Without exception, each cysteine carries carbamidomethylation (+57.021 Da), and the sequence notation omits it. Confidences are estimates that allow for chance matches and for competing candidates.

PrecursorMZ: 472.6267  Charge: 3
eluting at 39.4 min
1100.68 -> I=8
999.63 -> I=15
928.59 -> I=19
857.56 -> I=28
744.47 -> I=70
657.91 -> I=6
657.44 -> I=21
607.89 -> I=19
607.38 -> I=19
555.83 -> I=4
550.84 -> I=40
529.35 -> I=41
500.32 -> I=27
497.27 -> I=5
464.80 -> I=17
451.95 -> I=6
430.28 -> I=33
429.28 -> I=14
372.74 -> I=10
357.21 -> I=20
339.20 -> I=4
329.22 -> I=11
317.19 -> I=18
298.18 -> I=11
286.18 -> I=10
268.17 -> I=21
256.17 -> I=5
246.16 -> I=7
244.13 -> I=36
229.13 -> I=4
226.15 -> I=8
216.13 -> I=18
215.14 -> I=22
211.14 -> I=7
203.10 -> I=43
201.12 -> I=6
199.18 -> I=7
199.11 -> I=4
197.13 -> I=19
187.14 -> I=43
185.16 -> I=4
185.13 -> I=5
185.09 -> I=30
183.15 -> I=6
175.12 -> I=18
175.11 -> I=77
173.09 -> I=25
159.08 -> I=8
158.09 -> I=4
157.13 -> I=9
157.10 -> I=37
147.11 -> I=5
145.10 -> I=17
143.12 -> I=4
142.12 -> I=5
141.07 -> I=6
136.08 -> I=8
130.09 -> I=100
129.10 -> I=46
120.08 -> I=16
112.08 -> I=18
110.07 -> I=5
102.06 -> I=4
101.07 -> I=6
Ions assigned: 175.12 is y_1 | 246.16 is y_2 | 317.19 is y_3 | 430.28 is y_4 | 529.35 is y_5 | 657.44 is y_6 | 744.47 is y_7 | 372.74 is y_7^2 | 857.56 is y_8 | 429.28 is y_8^2 | 928.59 is y_9 | 464.80 is y_9^2 | 999.63 is y_10 | 500.32 is y_10^2 | 1100.68 is y_11 | 550.84 is y_11^2 | 607.38 is y_12^2 | 657.91 is y_13^2 | 203.10 is b_2 | 158.09 is y_1-17 | 229.13 is y_2-17 | 185.09 is b_2-18 | 298.18 is b_3-18 | 175.11 is a_2 | 145.10 is int(TA-28) | 157.13 is int(AI-28) | 173.09 is int(TA) | 185.13 is int(AI) | 187.14 is int(TL-28) | 197.13 is int(TL-18) | 201.12 is int(IS) | 215.14 is int(TL) | 216.13 is int(SK) | 244.13 is int(TAA) | 256.17 is int(AAI) | 268.17 is int(LTA-18) | 286.18 is int(LTA) | 329.22 is int(ISK) | 357.21 is int(LTAA) | 607.89 is y_12^2 13C
Sequences that fit:
  TTLTAAISKVLAAR: 0.99
Mods: none
Formula: C62H114N18O19
Cleavages seen: 13 of 13
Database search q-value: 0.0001
Protein: Elongation factor Tu (tuf, C7GG86)
Taxon: Roseburia intestinalis
Stretches of unproven order: none

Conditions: The sample was taken from Roseburia intestinalis L1-82. Conditions of this sample: strain: L1-82; genome: PRJNA30005; medium: YCFA with 0.5% glucose; time: mid-exponential phase. The digestion used trypsin. Instrument = Q Exactive; fragmentation = HCD.